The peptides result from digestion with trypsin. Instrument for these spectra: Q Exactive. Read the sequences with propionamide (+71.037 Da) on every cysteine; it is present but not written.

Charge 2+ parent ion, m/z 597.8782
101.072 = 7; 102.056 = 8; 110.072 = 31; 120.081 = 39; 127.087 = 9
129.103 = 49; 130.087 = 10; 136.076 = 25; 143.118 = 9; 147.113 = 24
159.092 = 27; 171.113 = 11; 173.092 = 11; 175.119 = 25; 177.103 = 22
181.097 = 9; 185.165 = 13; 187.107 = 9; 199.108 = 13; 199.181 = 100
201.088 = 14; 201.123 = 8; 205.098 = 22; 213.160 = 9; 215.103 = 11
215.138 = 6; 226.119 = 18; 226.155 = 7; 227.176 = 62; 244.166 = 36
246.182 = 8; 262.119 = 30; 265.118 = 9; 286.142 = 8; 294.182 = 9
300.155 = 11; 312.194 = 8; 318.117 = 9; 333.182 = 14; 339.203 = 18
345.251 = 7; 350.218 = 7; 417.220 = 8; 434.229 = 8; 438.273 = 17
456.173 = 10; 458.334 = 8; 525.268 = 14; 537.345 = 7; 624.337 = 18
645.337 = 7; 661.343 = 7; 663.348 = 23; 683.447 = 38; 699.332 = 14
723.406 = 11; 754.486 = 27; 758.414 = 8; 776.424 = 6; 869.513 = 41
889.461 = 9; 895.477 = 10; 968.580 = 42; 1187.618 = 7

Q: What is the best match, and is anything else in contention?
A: LLVDAPQLVVK, very strong, 99%

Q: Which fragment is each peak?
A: 147.113 = y1+ | 246.182 = y2+ | 345.251 = y3+ | 458.334 = y4+ | 683.447 = y6+ | 754.486 = y7+ | 869.513 = y8+ | 968.580 = y9+ | 227.176 = b2+ | 129.103 = y1-H2O+ | 130.087 = y1-NH3+ | 199.181 = a2+ | 286.142 = internal VDA | 339.203 = internal PQL | 438.273 = internal PQLV | 101.072 = imm(Q)

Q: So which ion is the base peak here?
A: The signal at m/z 199.181 is annotated a2+: the first 2 residues (LL), charge 1+, minus CO.